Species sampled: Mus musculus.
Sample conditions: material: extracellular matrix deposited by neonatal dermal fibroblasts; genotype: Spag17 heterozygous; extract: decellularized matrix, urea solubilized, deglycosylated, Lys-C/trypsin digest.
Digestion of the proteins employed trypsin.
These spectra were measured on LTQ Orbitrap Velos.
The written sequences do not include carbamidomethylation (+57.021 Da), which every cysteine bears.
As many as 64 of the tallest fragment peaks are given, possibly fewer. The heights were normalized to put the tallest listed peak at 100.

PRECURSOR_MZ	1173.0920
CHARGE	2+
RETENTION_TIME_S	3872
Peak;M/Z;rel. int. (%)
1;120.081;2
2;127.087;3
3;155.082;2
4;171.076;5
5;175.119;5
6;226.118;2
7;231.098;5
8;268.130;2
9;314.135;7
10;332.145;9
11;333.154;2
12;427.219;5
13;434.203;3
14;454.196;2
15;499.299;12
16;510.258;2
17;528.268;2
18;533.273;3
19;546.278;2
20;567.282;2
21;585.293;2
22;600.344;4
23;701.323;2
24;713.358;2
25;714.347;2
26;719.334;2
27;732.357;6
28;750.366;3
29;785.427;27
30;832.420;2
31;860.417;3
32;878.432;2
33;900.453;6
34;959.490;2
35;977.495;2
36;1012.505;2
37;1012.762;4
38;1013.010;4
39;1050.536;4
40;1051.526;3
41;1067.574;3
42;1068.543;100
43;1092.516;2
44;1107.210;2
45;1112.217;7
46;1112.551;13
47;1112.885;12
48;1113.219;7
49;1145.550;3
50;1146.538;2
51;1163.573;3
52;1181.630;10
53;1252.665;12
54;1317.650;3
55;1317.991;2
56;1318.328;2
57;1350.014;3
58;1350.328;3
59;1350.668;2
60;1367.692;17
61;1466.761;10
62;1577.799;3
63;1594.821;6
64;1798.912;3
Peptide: TETITGFQVDAIPAN(deam)GQTPVQR at M+1 (90%)
Molecular formula: C101H162N28O36; Monoisotopic mass: 2343.1707 Da; Intensity explained: 74%; Bonds covered: 14 of 21; Protein match: Fibronectin (Fn1, P11276); Position in protein: 1928-1949; Organism: Mus musculus; Order not shown by the fragments: T1-E2, I4-T5, G6-F7, P13-A14, G16-Q17, P19-Q21
Annotated peaks: 1068.543 y(10)+; 785.427 y(7)+; 1367.692 y(13)+; 499.299 y(4)+; 1252.665 y(12)+; 1466.761 y(14)+; 1181.630 y(11)+; 332.145 b(3)+; 314.135 b(3)-H2O+; 1594.821 y(15)+; 732.357 b(7)-H2O+; 900.453 y(8)+; 427.219 b(4)-H2O+; 231.098 b(2)+; 175.119 y(1)+; 600.344 y(5)+; 1050.536 y(10)-H2O+; 1051.526 y(10)-NH3+; 434.203 int TGFQ; 860.417 b(8)-H2O+; 1577.799 y(15)-NH3+; 1798.912 y(17)+; 750.366 b(7)+; 1145.550 b(11)-H2O+; 546.278 b(5)+; 1350.668 y(13)-NH3+; 333.154 int GFQ; 959.490 b(9)-H2O+; 120.081 immonium F; 1092.516 b(10)+; 977.495 b(9)+; 1146.538 b(11)-NH3+; 878.432 b(8)+; 528.268 b(5)-H2O+; 585.293 b(6)-H2O+